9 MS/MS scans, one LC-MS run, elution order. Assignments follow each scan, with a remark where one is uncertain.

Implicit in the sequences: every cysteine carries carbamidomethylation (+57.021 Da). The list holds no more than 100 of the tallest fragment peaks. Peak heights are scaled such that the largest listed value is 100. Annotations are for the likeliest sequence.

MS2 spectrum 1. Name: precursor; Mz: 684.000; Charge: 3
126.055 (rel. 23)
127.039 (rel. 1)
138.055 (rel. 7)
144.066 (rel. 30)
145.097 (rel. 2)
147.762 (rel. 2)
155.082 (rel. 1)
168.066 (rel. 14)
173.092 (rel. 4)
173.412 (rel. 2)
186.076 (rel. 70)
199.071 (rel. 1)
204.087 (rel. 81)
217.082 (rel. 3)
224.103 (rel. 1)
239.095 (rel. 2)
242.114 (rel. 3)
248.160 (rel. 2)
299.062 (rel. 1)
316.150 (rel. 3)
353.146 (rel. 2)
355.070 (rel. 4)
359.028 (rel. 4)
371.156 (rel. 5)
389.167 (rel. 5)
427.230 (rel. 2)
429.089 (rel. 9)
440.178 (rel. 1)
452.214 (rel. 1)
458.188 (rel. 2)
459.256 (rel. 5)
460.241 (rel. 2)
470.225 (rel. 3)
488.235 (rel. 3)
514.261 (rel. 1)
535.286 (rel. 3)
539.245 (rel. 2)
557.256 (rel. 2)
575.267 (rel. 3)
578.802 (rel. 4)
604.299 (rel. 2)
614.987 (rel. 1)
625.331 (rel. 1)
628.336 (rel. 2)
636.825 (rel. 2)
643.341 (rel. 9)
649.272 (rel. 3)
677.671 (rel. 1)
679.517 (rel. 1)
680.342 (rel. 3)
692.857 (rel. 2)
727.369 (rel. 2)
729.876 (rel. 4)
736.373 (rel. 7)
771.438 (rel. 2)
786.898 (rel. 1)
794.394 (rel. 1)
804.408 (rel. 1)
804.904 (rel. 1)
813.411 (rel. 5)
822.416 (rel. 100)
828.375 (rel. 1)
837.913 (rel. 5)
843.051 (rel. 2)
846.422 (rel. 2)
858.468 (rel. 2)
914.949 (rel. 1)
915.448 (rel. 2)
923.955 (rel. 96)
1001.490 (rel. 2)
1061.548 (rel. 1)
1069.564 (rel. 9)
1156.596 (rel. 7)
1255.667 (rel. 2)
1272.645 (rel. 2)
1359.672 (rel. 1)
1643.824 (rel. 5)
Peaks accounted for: 248.160 (y2); 459.256 (y4); 643.341 (y6); 771.438 (y7); 858.468 (y8); 1069.564 (y10); 535.286 (y10^2); 1156.596 (y11); 578.802 (y11^2); 1255.667 (y12); 628.336 (y12^2); 692.857 (y13^2); 736.373 (y14^2); 786.898 (y15^2); 173.092 (b2); 389.167 (b4); 488.235 (b5); 575.267 (b6); 1001.490 (b10); 625.331 (y6-18); 727.369 (y14-18^2); 155.082 (b2-18); 242.114 (b3-18); 371.156 (b4-18); 470.225 (b5-18); 557.256 (b6-18); 145.097 (a2); 460.241 (a5); 138.055 (ox HexNAc fragment); 144.066 (ox HexNAc fragment); 168.066 (ox HexNAc-2H2O); 186.076 (ox HexNAc-H2O); 204.087 (ox HexNAc); 822.416 (Y0^2); 923.955 (Y1^2); 1643.824 (Y0); 199.071 (int(SE-18)); 217.082 (int(SE)); 316.150 (int(SEV)); 427.230 (int(PNSK))
Rank 1: ATSEVSPNSKPSPNTK with O-linked sugar of composition HexNAc2 (+406.159 Da); the site is not settled
ID confidence: probable

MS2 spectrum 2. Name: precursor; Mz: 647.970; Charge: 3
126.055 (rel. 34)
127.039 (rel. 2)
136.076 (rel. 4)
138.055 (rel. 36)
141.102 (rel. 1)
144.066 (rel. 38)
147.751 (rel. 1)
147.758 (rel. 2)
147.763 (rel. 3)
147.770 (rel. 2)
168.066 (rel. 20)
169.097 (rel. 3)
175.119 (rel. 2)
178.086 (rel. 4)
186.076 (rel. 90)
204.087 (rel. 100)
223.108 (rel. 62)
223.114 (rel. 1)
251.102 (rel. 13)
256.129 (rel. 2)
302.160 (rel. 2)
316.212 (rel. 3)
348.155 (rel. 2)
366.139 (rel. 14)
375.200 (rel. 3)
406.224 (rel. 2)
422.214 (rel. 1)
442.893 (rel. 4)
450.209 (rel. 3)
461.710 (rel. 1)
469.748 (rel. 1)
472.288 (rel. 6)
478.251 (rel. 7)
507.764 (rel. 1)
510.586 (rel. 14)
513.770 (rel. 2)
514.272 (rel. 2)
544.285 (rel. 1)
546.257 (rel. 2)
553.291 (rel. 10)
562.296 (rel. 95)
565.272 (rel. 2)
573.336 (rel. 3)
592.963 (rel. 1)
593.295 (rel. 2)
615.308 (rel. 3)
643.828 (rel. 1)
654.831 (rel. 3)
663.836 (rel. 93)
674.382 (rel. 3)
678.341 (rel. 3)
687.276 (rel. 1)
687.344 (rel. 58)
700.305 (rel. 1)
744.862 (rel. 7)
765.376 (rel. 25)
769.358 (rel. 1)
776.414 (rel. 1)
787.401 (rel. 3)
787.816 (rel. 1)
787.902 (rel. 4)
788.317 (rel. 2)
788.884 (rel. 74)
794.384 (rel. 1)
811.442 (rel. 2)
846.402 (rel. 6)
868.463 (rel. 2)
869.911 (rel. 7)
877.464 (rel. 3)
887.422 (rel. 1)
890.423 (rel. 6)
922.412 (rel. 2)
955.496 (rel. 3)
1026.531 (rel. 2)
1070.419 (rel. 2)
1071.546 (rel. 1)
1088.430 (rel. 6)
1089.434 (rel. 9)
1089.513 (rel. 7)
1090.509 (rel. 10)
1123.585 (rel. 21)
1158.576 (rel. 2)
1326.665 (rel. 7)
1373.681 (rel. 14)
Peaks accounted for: 175.119 (y1); 472.288 (y4); 573.336 (y5); 674.382 (y6); 811.442 (y7); 406.224 (y7^2); 868.463 (y8); 955.496 (y9); 478.251 (y9^2); 1026.531 (y10); 513.770 (y10^2); 1123.585 (y11); 562.296 (y11^2); 375.200 (y11^3); 643.828 (y12^2); 251.102 (b2); 348.155 (b3); 700.305 (b7); 553.291 (y11-18^2); 223.108 (a2); 138.055 (ox HexNAc fragment); 144.066 (ox HexNAc fragment); 168.066 (ox HexNAc-2H2O); 186.076 (ox HexNAc-H2O); 204.087 (ox HexNAc); 366.139 (ox HexHexNAc); 687.344 (Y0^2); 788.884 (Y1^2); 1373.681 (Y0); 141.102 (int(PA-28)); 169.097 (int(PA)); 256.129 (int(PAS)); 450.209 (int(PASGH)); 136.076 (imm. Y); 514.272 (y10^2 13C)
Rank 1: SYPASGHTTPLSR with O-linked sugar of composition HexNAc2Hex1 (+568.212 Da) (unlocalised)
ID confidence: probable

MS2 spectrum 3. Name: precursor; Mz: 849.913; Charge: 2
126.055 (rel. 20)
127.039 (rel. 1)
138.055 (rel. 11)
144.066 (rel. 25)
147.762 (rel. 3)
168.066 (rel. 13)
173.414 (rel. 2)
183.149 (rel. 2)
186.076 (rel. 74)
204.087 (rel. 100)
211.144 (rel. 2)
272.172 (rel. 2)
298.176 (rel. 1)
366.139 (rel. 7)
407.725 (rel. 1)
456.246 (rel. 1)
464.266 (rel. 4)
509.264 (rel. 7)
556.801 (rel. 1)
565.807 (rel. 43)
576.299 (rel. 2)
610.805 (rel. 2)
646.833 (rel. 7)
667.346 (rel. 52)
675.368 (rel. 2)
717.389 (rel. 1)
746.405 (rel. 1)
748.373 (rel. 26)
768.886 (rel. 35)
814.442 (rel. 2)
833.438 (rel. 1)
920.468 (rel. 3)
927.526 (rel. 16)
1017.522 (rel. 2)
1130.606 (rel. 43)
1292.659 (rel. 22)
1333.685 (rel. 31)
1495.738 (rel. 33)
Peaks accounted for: 272.172 (y2); 717.389 (y7); 814.442 (y8); 407.725 (y8^2); 211.144 (b2); 298.176 (b3); 456.246 (b5); 183.149 (a2); 138.055 (ox HexNAc fragment); 144.066 (ox HexNAc fragment); 168.066 (ox HexNAc-2H2O); 186.076 (ox HexNAc-H2O); 204.087 (ox HexNAc); 366.139 (ox HexHexNAc); 464.266 (Y0^2); 565.807 (Y1^2); 927.526 (Y0); 1130.606 (Y1)
Rank 1: LPSSAVTPR with O-linked sugar of composition HexNAc3Hex1 (+771.291 Da); the site is not settled
ID confidence: probable

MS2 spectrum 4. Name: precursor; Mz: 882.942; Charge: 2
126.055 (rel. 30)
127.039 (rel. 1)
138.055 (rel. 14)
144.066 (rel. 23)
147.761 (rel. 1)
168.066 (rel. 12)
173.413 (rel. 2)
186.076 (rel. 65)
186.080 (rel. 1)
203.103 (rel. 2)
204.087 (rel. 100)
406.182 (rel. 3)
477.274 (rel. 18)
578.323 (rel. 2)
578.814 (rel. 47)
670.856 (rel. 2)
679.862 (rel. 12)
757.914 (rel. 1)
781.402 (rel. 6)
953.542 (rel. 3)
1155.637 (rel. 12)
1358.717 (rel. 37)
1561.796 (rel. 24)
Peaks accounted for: no ion series assigned
Rank 1: not identified

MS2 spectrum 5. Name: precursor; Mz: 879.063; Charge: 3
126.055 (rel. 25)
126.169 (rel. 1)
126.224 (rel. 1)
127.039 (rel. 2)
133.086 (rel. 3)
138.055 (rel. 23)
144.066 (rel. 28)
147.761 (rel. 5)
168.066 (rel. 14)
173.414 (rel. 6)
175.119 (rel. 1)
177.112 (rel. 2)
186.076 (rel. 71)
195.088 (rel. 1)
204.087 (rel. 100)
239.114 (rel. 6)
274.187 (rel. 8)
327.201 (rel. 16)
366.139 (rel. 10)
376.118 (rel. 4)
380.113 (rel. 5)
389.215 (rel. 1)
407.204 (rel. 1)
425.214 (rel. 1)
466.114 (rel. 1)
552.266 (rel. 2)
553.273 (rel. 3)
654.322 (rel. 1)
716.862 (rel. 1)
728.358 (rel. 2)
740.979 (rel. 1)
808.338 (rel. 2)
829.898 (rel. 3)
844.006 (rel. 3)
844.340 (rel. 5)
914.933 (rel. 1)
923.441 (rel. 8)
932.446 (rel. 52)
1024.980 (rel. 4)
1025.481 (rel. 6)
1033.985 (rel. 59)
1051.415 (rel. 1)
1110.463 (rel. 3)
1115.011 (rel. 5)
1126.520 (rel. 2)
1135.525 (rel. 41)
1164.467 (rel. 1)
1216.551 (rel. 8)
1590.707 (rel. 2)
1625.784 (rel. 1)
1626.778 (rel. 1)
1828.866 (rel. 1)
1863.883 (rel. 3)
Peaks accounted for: 175.119 (y1); 274.187 (y2); 389.215 (y3); 1625.784 (y16); 239.114 (b2); 425.214 (b4); 553.273 (b5); 654.322 (b6); 1590.707 (b16); 407.204 (b4-18); 138.055 (ox HexNAc fragment); 144.066 (ox HexNAc fragment); 168.066 (ox HexNAc-2H2O); 186.076 (ox HexNAc-H2O); 204.087 (ox HexNAc); 366.139 (ox HexHexNAc); 932.446 (Y0^2); 1033.985 (Y1^2); 1863.883 (Y0); 1626.778 (y16 13C)
Rank 1: HTSVQTTSSGSGPFTDVR with O-linked sugar of composition HexNAc3Hex1 (+771.291 Da) (unlocalised)
ID confidence: probable

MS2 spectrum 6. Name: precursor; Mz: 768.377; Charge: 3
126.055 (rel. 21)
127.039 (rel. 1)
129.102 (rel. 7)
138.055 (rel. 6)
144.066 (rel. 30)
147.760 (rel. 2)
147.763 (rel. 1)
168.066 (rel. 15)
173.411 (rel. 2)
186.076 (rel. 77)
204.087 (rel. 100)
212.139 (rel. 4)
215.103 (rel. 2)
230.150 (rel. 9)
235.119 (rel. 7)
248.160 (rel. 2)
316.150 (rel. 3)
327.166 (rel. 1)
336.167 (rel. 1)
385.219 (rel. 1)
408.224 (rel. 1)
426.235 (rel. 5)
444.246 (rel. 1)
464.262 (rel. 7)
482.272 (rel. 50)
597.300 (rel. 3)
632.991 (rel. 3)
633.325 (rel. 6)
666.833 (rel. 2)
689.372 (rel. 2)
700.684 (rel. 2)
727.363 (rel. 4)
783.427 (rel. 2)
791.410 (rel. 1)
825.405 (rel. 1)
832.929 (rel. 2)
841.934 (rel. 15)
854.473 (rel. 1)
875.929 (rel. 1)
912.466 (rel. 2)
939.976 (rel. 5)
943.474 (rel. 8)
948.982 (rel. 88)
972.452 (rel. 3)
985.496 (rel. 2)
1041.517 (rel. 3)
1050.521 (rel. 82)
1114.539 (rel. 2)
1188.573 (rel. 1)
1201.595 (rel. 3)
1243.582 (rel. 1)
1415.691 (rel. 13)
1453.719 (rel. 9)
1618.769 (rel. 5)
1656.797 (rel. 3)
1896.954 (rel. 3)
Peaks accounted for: 248.160 (y2); 385.219 (y3); 482.272 (y4); 597.300 (y5); 985.496 (y9); 1114.539 (y10); 1243.582 (y11); 1453.719 (y13); 727.363 (y13^2); 791.410 (y14^2); 841.934 (y15^2); 215.103 (b2); 316.150 (b3); 444.246 (b4); 783.427 (b7); 912.466 (b8); 1415.691 (b13); 825.405 (b15^2); 875.929 (b16^2); 129.102 (y1-18); 230.150 (y2-18); 464.262 (y4-18); 832.929 (y15-18^2); 426.235 (b4-18); 138.055 (ox HexNAc fragment); 144.066 (ox HexNAc fragment); 168.066 (ox HexNAc-2H2O); 186.076 (ox HexNAc-H2O); 204.087 (ox HexNAc); 632.991 (Y0^3); 700.684 (Y1^3); 948.982 (Y0^2); 1050.521 (Y1^2); 1896.954 (Y0); 235.119 (int(PH)); 336.167 (int(PHT)); 633.325 (Y0^3 13C)
Rank 1: VDTKPLEESSTLDPHTK and O-linked sugar of composition HexNAc2 (+406.159 Da), position not fixed by the fragments
ID confidence: probable

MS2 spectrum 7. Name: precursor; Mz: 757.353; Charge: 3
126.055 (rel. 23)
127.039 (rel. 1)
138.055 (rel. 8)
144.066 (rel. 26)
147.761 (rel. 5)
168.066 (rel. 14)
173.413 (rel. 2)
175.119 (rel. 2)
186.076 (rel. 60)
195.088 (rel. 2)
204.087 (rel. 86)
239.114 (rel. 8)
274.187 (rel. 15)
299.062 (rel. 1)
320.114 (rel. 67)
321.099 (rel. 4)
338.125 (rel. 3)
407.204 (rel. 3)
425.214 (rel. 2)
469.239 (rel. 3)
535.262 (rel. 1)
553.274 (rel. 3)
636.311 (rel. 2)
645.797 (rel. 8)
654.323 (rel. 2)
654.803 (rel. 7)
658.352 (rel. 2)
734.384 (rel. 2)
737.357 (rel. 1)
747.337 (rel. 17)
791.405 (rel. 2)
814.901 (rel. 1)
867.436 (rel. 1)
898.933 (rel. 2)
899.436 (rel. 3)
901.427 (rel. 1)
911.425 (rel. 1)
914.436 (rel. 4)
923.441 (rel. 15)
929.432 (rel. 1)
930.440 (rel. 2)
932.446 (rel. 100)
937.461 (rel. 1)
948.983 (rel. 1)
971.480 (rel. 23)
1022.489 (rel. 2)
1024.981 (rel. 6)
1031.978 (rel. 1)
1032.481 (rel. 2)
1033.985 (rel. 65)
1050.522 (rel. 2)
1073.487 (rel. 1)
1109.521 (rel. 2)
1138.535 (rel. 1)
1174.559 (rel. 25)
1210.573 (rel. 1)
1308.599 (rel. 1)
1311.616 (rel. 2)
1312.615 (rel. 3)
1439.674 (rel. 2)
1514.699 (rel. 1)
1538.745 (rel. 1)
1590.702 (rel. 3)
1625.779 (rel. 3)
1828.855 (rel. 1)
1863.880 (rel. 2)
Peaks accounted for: 175.119 (y1); 274.187 (y2); 734.384 (y6); 791.405 (y7); 1022.489 (y10); 1109.521 (y11); 1210.573 (y12); 1311.616 (y13); 1439.674 (y14); 1538.745 (y15); 1625.779 (y16); 239.114 (b2); 425.214 (b4); 553.274 (b5); 654.323 (b6); 929.432 (b9); 1073.487 (b11); 1590.702 (b16); 407.204 (b4-18); 535.262 (b5-18); 636.311 (b6-18); 737.357 (b7-18); 911.425 (b9-18); 138.055 (ox HexNAc fragment); 144.066 (ox HexNAc fragment); 168.066 (ox HexNAc-2H2O); 186.076 (ox HexNAc-H2O); 204.087 (ox HexNAc); 932.446 (Y0^2); 1033.985 (Y1^2); 1863.880 (Y0); 1312.615 (y13 13C)
Rank 1: HTSVQTTSSGSGPFTDVR with O-linked sugar of composition HexNAc2 (+406.159 Da); the site is not settled
ID confidence: probable

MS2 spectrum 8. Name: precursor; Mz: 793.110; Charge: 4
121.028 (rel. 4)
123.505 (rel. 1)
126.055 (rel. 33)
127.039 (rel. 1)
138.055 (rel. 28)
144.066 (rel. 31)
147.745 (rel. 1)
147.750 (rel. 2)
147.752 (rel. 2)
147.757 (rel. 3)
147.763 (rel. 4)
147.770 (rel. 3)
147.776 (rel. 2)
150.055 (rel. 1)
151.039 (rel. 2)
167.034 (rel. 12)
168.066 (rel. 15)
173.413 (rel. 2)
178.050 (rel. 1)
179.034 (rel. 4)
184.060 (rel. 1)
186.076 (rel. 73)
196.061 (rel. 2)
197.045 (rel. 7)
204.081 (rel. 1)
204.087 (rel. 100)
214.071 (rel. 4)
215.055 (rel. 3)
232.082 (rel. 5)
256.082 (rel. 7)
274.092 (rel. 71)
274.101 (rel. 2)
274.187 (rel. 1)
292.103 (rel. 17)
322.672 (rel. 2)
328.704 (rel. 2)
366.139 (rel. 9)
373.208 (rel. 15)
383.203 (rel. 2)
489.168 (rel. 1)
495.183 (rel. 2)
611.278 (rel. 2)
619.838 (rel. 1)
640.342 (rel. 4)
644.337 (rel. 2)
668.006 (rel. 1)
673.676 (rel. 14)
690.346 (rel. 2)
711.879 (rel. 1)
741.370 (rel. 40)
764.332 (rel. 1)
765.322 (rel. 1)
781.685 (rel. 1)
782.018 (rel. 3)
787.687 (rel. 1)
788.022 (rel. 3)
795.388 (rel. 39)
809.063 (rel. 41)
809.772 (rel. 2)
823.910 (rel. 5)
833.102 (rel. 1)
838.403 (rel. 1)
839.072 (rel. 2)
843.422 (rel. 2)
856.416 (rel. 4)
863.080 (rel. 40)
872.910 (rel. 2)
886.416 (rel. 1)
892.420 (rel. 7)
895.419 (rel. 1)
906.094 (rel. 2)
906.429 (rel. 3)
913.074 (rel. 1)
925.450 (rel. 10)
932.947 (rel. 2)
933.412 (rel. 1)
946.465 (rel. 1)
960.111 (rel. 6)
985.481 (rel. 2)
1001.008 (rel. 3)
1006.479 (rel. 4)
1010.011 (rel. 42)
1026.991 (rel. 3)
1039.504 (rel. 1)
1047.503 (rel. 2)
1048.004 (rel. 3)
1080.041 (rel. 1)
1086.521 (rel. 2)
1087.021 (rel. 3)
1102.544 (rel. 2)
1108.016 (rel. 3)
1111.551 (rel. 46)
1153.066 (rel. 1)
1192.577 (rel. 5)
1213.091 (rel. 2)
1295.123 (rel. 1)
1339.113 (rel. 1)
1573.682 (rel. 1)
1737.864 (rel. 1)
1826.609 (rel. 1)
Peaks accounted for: no ion series assigned
Rank 1: unidentified

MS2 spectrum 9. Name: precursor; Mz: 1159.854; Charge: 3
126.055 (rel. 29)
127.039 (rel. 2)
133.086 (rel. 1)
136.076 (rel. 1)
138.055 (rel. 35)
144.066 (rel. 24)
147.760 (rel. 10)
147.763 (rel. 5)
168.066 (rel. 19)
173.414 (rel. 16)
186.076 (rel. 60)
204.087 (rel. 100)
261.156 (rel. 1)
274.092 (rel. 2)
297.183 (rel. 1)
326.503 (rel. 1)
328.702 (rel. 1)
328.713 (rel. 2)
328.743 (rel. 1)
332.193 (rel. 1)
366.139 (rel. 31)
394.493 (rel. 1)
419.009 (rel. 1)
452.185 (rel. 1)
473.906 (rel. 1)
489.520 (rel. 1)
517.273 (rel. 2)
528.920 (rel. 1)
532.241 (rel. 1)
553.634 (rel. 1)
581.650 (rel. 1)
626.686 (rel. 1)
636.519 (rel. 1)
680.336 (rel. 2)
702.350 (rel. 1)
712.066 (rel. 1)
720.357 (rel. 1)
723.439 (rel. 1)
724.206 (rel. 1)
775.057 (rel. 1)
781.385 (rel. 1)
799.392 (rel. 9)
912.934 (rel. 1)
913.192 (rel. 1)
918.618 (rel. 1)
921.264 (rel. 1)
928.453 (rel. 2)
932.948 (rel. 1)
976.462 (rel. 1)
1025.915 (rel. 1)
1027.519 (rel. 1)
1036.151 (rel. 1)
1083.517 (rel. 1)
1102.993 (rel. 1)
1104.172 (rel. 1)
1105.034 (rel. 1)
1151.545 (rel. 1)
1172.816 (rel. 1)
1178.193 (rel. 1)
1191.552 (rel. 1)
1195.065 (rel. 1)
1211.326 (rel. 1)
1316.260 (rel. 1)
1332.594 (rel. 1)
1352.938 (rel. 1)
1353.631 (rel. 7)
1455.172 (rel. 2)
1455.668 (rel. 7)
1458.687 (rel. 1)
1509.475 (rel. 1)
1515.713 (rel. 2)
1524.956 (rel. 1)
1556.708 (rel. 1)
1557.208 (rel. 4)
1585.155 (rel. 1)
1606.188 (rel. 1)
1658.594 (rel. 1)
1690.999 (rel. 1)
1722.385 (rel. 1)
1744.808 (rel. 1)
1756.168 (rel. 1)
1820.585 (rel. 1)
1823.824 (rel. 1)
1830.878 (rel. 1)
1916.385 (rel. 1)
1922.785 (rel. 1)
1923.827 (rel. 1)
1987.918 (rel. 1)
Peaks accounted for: 261.156 (y2); 332.193 (y3); 517.273 (y5); 680.336 (y6); 781.385 (y7); 928.453 (y8); 1027.519 (y9); 1458.687 (y13); 1515.713 (y14); 720.357 (b7); 1191.552 (b11); 532.241 (b5-18); 702.350 (b7-18); 138.055 (ox HexNAc fragment); 144.066 (ox HexNAc fragment); 168.066 (ox HexNAc-2H2O); 186.076 (ox HexNAc-H2O); 204.087 (ox HexNAc); 366.139 (ox HexHexNAc); 1455.172 (Y1^2); 136.076 (imm. Y); 1455.668 (Y1^2 13C)
Rank 1: GTYEVGLEDNIGSNTEVFTYNAANK and O-linked sugar of composition HexNAc3Hex1 (+771.291 Da), position not fixed by the fragments
ID confidence: probable

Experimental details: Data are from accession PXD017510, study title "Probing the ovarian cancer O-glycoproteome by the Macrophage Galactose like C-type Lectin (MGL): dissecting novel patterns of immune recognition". Sampled organism(s): Homo sapiens. Experimental condition: strain: OVCAR-3; material: secretome (conditioned culture medium); genotype: COSMC knockout (SimpleCell); medium: RPMI 1640 with 10% fetal calf serum; health: ovarian cancer; extract: VVA lectin weak affinity chromatography Tn-glycopeptide enrichment. Enzyme: trypsin. Acquired on Orbitrap Fusion with HCD.